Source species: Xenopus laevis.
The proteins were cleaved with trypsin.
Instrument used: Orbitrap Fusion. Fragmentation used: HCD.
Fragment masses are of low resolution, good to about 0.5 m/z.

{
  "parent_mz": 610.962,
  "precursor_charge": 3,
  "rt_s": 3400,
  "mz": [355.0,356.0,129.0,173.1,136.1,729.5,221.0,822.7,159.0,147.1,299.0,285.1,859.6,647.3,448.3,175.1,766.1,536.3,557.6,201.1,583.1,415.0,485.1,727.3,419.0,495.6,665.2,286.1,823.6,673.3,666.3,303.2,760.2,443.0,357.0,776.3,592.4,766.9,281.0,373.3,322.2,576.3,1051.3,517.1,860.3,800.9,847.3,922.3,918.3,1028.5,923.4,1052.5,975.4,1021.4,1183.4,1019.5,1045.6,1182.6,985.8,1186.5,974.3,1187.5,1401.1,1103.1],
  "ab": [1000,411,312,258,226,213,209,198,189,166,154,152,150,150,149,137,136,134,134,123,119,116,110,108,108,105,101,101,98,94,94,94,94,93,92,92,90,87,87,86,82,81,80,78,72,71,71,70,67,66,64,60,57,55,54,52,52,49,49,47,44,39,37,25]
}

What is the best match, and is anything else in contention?
#1 LSVWYMEKEEPTYR [firm, 99%]

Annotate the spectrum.
136.1: imm Y; 159.0: imm W; 173.1: a2; 175.1: y1; 201.1: b2; 517.1: y8-H2O++; 536.3: y4; 647.3: y5-H2O; 665.2: y5; 673.3: y10++; 776.3: y6-H2O; 859.6: y13++; 922.3: y7; 1019.5: b8-H2O; 1051.3: y8; 1052.5: y8 iso1; 1182.6: y9

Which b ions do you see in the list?
b2.

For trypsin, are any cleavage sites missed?
Uncut after K8; total 1.